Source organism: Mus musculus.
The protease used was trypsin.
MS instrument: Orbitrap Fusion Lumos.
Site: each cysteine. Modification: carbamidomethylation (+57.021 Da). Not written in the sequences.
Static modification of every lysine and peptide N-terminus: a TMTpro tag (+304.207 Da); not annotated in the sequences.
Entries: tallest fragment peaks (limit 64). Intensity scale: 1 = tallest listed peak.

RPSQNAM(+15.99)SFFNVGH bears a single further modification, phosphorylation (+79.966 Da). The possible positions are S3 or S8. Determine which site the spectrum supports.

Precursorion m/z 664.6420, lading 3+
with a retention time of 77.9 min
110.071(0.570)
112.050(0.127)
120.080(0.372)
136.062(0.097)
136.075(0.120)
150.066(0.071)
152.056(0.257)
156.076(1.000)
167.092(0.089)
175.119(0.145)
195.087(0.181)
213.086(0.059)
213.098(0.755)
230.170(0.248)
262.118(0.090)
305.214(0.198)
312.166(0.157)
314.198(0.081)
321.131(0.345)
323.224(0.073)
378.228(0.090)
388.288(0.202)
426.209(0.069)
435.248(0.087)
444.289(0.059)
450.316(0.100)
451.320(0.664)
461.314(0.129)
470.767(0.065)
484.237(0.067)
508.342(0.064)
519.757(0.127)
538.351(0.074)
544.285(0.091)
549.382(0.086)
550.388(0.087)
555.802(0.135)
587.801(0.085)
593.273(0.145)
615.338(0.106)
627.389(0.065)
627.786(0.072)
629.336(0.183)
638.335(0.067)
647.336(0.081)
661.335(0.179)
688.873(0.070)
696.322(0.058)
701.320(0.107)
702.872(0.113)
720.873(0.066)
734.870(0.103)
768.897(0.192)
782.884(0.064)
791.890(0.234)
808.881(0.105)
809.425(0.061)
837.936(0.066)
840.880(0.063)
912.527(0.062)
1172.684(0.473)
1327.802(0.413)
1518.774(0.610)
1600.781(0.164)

It is S3, and not S8, that fits b5²⁺ at 484.237, b6²⁺ at 519.757 and b7²⁺ at 593.273. Assigned site S3: RPS(+79.97)QNAM(+15.99)SFFNVGH.

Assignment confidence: near certain, 99%
What each peak is: {"y1": 156.076, "y2": 213.098, "Imm-H": 110.071, "Imm-F": 120.080, "b11-H3PO4²⁺": 791.890, "cleaved tag": 305.214, "y2-H2O": 195.087, "b9-H3PO4²⁺": 661.335, "y3": 312.166, "b7²⁺": 593.273, "b1": 461.314, "b6²⁺": 519.757, "b9-H2O²⁺": 701.320, "b10-H3PO4²⁺": 734.870, "b7-H3PO4²⁺": 544.285, "b4-H3PO4²⁺": 378.228, "int. FN": 262.118, "b5-H3PO4²⁺": 435.248, "b8-H3PO4²⁺": 587.801, "b3-H3PO4²⁺": 314.198, "b8-H2O²⁺": 627.786, "y4": 426.209, "b5²⁺": 484.237, "b3-H3PO4": 627.389, "b6-H3PO4²⁺": 470.767, "b11²⁺": 840.880}